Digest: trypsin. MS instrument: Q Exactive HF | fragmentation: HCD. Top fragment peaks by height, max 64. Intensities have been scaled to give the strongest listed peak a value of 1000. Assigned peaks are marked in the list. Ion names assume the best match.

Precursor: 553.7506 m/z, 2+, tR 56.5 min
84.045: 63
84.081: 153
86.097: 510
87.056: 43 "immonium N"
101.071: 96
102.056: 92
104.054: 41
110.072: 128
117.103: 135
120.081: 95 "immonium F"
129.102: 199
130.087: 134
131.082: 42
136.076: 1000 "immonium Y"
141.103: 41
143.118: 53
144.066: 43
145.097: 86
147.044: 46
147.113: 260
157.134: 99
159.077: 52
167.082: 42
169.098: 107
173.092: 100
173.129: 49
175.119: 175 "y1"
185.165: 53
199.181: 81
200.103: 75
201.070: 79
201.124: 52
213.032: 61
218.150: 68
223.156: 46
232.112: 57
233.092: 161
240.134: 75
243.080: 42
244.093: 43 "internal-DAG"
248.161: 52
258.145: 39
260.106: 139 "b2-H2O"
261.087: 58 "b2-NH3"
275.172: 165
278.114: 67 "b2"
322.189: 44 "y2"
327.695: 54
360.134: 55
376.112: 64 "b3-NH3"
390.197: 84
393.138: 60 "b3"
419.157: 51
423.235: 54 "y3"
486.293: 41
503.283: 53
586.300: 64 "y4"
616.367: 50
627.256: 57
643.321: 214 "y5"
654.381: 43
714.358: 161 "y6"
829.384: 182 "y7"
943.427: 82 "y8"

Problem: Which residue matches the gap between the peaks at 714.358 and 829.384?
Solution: The two peaks differ by 115.026; this matches aspartate (D), residue mass 115.027.

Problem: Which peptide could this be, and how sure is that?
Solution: YNDAGYTFR
Match probability: 0.99
Runners-up: none found

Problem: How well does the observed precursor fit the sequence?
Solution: By calculation the m/z is 553.7487, which means an error of +3.4 ppm.